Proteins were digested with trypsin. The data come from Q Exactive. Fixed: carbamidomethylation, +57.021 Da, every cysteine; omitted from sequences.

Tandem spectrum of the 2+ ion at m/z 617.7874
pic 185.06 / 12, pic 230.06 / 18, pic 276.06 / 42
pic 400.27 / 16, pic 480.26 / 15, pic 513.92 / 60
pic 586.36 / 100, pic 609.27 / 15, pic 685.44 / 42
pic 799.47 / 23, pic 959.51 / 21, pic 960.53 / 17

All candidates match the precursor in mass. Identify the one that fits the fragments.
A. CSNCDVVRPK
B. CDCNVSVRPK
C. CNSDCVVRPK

(B)

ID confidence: very high, 99%
Peak labels:
- b2, 276.06
- y3, 400.27
- y8++, 480.26
- y5, 586.36
- precursor-NH3++, 609.27
- y6, 685.44
- y7, 799.47
- y8, 959.51